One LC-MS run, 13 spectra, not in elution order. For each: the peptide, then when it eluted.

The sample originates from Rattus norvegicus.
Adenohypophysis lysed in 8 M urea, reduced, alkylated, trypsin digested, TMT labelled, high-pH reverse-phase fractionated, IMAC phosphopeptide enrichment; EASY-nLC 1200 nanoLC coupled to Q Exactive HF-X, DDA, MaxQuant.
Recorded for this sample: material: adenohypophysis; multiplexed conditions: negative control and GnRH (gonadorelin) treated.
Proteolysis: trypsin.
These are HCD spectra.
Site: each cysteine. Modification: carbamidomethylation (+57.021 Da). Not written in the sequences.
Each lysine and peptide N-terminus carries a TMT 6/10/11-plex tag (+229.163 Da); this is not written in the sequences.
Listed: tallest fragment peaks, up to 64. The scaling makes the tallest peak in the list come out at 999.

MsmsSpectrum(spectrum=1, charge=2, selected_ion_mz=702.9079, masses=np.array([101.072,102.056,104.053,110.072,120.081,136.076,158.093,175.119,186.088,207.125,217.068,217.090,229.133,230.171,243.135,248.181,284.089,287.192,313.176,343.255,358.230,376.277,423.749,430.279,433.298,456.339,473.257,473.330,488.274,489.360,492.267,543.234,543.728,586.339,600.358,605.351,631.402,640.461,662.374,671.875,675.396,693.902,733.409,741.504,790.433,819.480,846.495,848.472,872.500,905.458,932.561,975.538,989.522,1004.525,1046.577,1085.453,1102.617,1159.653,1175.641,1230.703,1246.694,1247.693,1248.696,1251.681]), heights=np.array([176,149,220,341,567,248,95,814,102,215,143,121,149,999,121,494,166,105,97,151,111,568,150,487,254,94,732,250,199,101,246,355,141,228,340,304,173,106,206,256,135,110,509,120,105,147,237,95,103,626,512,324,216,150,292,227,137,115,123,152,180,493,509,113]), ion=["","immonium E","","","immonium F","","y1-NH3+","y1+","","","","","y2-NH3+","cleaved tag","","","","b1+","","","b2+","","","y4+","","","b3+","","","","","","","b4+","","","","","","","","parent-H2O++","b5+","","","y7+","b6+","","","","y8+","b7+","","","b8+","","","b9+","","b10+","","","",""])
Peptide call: GADIFLEALAR, almost certain
Elution time: 50.3 minutes

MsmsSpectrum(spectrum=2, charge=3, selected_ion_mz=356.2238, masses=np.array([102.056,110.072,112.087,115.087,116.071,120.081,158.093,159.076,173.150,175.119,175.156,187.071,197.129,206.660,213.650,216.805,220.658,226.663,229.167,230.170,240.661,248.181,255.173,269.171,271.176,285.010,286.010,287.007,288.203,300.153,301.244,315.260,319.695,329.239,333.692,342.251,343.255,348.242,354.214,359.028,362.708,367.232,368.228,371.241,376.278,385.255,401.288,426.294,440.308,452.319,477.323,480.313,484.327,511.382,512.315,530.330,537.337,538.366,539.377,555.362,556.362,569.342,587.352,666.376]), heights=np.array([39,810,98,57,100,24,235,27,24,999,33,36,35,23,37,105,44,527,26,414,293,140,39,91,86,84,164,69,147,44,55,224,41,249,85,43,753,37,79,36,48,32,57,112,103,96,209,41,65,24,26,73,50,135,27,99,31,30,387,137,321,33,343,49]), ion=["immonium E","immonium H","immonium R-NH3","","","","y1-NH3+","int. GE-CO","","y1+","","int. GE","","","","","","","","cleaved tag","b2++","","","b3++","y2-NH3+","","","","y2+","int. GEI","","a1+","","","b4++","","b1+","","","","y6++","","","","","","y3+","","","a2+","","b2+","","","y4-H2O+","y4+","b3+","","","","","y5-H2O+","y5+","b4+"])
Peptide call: LHGEIIR, highly likely; alternatively LHGELLR, less likely
Leucine and isoleucine cannot be told apart here.
Elution time: 21.0 minutes

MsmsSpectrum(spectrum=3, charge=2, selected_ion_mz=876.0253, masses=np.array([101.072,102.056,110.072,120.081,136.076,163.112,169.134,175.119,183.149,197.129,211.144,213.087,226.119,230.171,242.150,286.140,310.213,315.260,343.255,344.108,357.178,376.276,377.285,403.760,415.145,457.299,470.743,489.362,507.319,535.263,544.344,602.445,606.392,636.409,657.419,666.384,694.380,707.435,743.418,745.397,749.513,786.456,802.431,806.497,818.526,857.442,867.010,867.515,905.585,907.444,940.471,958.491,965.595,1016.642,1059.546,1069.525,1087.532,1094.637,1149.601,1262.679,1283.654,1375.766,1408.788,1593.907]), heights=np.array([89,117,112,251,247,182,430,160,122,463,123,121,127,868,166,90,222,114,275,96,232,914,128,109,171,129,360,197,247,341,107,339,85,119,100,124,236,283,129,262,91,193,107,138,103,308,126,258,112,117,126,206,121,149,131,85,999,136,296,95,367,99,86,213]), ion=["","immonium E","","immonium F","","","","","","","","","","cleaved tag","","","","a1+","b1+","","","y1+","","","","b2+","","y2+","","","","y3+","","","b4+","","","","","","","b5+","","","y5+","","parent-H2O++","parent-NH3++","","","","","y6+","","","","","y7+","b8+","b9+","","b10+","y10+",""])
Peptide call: LNSIEFTDIIK, almost certain
Elution time: 49.7 minutes

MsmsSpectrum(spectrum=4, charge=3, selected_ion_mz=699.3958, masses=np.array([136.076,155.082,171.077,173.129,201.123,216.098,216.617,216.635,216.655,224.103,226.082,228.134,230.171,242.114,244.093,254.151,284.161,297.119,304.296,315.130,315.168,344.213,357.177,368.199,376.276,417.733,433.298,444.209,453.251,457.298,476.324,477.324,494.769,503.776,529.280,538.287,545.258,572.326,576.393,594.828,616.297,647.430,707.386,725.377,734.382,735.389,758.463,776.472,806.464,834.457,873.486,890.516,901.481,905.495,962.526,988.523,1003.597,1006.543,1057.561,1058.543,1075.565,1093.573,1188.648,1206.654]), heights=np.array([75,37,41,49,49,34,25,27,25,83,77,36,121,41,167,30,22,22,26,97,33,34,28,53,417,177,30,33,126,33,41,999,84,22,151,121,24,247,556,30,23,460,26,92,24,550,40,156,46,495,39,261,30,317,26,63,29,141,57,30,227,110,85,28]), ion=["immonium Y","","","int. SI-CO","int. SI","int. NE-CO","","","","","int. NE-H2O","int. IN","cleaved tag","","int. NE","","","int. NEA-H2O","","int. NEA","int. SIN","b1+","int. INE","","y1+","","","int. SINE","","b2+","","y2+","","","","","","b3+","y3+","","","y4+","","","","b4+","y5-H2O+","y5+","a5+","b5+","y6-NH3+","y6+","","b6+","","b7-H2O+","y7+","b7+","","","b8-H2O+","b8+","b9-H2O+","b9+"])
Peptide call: NLDYVATSINEAVTK, almost certain
Elution time: 47.6 minutes

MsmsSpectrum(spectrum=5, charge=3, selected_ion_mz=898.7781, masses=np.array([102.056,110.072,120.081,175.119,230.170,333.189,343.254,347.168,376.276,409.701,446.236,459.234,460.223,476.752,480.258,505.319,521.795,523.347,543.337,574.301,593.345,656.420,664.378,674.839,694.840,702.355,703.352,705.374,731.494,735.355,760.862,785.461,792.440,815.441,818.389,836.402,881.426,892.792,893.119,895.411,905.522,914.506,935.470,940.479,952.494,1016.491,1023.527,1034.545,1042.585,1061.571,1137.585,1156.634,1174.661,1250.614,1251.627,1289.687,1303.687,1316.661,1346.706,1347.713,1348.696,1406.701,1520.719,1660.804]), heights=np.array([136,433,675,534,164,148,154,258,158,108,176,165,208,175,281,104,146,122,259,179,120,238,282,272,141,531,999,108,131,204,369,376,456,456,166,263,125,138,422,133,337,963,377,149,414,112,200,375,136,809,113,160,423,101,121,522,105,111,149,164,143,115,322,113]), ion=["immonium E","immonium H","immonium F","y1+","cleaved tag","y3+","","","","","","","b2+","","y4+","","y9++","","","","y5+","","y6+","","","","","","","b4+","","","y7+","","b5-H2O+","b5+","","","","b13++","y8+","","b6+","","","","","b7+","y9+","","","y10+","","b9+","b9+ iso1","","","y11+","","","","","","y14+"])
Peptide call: DDFQTVVSEQCNHLQAIFASR, almost certain
Elution time: 47.9 minutes

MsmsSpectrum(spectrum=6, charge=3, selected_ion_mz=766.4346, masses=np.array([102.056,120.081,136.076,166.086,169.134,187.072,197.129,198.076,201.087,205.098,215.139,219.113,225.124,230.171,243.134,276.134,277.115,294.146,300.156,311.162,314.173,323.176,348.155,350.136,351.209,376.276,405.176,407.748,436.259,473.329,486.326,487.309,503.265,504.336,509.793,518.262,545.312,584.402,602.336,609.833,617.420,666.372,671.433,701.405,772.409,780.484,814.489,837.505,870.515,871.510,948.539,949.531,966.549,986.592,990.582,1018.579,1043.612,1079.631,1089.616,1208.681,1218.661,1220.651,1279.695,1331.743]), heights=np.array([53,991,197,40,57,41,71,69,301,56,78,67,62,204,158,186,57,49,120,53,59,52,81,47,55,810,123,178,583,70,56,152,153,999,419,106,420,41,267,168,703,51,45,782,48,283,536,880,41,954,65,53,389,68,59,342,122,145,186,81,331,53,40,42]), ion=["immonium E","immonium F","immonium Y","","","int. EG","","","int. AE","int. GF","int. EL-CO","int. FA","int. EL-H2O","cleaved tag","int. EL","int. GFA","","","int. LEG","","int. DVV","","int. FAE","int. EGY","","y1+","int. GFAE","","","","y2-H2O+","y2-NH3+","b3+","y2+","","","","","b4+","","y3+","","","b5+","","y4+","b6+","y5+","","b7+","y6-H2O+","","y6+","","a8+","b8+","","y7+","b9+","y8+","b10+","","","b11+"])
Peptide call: ASDVVLGFAELEGYLQK, almost certain
Elution time: 56.5 minutes

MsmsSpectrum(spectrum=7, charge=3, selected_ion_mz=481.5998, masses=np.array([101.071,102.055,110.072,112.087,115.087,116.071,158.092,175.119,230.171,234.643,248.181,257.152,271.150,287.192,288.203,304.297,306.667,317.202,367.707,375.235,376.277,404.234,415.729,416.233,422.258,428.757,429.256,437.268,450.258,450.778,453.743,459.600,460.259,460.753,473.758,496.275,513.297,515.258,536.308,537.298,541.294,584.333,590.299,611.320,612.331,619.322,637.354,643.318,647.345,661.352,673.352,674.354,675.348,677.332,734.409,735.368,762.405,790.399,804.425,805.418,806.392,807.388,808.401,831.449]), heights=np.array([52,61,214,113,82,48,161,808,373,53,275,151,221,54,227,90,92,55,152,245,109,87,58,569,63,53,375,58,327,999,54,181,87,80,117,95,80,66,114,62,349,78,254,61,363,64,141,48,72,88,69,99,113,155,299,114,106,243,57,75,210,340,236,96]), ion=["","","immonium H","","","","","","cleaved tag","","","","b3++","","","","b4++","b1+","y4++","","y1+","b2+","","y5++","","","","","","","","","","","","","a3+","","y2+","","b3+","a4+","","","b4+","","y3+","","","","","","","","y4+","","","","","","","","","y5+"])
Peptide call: SSHAPPTCK, almost certain
Elution time: 10.9 minutes

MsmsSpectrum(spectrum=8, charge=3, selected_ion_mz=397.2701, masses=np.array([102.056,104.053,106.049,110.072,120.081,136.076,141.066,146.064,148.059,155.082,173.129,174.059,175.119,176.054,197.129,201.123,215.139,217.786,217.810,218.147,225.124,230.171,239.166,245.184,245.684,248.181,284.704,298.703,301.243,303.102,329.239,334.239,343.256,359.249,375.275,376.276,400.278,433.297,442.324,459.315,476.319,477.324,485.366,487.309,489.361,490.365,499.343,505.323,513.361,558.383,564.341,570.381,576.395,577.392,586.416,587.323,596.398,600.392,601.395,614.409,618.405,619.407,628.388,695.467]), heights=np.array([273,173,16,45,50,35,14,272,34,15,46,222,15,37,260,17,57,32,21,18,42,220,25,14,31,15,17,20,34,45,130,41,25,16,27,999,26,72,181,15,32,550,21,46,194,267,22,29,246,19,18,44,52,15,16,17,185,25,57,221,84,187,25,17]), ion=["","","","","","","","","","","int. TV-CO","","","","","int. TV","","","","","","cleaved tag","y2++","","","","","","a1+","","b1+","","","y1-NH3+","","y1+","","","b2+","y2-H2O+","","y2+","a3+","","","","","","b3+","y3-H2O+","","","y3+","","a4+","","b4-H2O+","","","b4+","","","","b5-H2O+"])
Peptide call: VLATVTK, highly likely
Elution time: 34.1 minutes

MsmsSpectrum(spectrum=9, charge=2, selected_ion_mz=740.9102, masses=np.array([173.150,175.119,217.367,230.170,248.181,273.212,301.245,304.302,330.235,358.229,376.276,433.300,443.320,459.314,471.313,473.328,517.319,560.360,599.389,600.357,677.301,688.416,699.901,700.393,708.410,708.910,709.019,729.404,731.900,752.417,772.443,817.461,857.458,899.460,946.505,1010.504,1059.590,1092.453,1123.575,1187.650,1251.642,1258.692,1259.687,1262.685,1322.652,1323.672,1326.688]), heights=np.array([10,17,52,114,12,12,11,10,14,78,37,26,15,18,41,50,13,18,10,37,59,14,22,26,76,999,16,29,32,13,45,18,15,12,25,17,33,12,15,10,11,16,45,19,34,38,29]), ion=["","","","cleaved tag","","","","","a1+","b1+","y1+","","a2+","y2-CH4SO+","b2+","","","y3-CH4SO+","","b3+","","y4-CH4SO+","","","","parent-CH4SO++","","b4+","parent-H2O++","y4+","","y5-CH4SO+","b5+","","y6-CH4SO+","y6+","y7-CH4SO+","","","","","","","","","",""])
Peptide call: QIEEQTM(ox)K, almost certain
Elution time: 19.0 minutes

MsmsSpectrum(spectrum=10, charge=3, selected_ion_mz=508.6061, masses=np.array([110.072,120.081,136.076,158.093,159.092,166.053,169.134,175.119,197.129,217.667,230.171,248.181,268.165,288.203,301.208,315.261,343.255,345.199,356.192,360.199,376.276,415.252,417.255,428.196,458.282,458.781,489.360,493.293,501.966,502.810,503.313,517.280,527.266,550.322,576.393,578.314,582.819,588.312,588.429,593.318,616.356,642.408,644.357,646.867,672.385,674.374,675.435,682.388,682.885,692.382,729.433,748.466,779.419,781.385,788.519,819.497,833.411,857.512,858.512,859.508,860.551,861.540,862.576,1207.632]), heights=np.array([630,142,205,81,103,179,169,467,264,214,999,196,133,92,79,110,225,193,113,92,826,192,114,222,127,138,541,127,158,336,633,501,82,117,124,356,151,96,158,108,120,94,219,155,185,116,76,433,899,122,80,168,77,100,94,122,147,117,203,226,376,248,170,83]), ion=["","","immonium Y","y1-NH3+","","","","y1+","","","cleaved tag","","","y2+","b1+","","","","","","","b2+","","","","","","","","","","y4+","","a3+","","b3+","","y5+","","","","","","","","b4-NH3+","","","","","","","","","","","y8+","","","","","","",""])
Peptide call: ANYISSAADNIR, almost certain
Elution time: 31.6 minutes

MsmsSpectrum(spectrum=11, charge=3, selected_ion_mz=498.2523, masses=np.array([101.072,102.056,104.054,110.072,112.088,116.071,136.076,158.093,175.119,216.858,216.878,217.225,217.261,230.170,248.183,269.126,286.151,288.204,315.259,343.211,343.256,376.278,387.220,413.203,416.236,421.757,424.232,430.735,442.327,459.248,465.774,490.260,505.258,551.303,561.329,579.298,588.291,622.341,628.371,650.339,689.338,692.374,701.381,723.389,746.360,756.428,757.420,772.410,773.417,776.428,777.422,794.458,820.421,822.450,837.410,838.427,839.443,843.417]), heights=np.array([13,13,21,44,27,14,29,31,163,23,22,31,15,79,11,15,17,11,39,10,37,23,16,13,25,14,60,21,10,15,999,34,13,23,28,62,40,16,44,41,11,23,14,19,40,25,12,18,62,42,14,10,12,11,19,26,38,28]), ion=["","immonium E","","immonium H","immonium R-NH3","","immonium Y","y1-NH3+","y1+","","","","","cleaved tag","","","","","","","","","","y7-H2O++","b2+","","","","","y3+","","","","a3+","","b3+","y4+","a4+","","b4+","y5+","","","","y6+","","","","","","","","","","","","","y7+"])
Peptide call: EGYAPGTEFHR, almost certain
Elution time: 20.1 minutes

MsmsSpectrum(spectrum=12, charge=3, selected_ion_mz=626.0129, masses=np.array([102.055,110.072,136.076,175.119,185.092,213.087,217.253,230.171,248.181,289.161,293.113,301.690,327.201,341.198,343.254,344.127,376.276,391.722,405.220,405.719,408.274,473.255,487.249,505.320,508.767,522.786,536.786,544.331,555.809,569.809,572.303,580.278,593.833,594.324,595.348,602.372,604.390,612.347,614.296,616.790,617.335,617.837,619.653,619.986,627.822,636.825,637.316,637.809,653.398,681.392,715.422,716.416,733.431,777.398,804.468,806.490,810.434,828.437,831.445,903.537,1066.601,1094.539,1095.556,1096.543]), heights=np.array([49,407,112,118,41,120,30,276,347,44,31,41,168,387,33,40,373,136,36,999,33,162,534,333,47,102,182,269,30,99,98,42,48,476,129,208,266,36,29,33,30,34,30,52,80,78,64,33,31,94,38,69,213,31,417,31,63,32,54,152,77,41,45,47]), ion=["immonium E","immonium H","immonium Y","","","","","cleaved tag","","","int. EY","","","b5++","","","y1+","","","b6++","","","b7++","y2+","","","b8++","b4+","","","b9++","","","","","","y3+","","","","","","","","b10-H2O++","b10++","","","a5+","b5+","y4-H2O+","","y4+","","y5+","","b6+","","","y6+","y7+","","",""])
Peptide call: SAVGHEYVAEVEK, almost certain
Elution time: 27.1 minutes

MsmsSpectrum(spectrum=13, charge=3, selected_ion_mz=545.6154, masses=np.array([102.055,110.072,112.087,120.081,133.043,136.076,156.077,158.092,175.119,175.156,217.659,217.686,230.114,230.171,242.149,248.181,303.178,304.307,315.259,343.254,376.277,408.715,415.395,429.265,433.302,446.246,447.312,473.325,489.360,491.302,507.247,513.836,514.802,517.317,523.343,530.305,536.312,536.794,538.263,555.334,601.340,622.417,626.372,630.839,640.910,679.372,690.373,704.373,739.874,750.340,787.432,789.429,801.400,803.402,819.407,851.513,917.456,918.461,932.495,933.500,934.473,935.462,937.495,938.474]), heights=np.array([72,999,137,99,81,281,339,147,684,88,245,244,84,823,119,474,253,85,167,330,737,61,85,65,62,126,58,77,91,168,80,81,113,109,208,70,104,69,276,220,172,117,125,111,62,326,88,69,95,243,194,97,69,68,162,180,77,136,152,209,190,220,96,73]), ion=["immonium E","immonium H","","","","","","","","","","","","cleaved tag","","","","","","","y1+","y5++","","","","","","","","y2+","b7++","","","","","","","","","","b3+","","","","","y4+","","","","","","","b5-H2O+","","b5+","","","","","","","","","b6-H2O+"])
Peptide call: ELEMSHGMDK, highly likely
Elution time: 26.3 minutes